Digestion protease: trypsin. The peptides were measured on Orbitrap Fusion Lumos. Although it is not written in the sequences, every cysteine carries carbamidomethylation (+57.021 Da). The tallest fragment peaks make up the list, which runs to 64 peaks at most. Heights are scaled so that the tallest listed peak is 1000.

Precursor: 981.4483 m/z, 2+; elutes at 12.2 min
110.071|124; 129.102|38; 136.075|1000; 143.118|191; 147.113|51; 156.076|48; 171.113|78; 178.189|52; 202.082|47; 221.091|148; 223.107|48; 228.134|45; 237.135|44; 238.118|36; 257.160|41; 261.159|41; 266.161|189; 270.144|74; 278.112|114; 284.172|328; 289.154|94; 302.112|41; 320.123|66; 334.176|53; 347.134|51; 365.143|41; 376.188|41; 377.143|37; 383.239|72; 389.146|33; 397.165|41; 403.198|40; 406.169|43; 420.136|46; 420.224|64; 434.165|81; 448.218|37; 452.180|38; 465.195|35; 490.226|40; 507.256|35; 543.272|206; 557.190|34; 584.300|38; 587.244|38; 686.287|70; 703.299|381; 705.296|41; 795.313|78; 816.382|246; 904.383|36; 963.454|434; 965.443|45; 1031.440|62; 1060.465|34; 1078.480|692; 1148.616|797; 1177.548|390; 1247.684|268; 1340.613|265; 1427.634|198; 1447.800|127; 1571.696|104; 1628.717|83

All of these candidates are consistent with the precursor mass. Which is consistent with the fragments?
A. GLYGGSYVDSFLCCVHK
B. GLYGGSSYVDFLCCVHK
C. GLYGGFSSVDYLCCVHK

The answer is GLYGGSSYVDFLCCVHK, option B.

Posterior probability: 99%
Assigned peaks: 147.113 = y(1); 284.172 = y(2); 383.239 = y(3); 543.272 = y(4); 703.299 = y(5); 816.382 = y(6); 963.454 = y(7); 1078.480 = y(8); 1177.548 = y(9); 1340.613 = y(10); 1427.634 = y(11); 1571.696 = y(13); 1628.717 = y(14); 171.113 = b(2); 334.176 = b(3); 448.218 = b(5); 129.102 = y(1)-H2O; 266.161 = y(2)-H2O; 1060.465 = y(8)-H2O; 143.118 = a(2); 420.224 = a(5); 202.082 = internal GGS; 221.091 = internal YG; 237.135 = internal VH; 261.159 = internal FL; 278.112 = internal YGG; 365.143 = internal YGGS; 376.188 = internal DFL; 397.165 = internal CVH; 420.136 = internal CCV; 465.195 = internal SYVD; 110.071 = immonium H; 136.075 = immonium Y